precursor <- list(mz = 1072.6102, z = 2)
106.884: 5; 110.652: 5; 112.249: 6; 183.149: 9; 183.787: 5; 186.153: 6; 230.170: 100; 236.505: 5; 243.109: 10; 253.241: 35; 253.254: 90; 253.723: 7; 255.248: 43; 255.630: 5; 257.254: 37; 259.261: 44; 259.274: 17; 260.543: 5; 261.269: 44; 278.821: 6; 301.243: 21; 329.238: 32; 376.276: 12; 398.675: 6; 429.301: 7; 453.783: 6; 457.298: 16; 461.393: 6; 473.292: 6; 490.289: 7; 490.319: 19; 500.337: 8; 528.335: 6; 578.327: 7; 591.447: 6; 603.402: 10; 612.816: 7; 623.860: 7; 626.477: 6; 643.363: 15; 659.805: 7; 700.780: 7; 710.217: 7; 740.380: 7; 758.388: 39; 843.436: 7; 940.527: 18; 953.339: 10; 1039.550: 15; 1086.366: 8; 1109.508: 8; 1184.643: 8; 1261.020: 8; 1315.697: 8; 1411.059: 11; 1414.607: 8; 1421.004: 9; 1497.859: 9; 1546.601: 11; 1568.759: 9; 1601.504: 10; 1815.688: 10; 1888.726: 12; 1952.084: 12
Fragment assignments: {"whole tag": 230.17, "a1": 301.24, "b1": 329.24, "y1": 376.28, "a2": 429.30, "b2": 457.30, "y2-NH3": 473.29, "y2": 490.32, "a3": 500.34, "b3": 528.34, "y3": 603.40, "b4": 643.36, "b5-H2O": 740.38, "b5": 758.39}
Potential peptides:
1. (tmt)-VQADDPIAFNQLINK(tmt)	99%
Mods: a TMT 6/10/11-plex tag on the N-terminus and a TMT 6/10/11-plex tag on K15
Formula: C91[13C]8H160N22[15N]2O28
Precursor error: +0.7 ppm
Cleavages seen: 8 of 14
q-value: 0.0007
Protein: Coatomer subunit beta (MGAL_10B014351, A0A8B6F1F4)
Observed mass: 2143.206 Da
Residues whose order the peaks leave open: P6-L12

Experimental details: Species: Mytilus galloprovincialis. Recorded for this sample: material: oocytes; multiplexed conditions: seawater control, DMSO 1.5 M, ethylene glycol 1.5 M, each cryoprotectant with flash freezing or monitored slow freezing; fraction: 5. Protein cleavage by trypsin. Instrument of acquisition: LTQ Orbitrap Elite.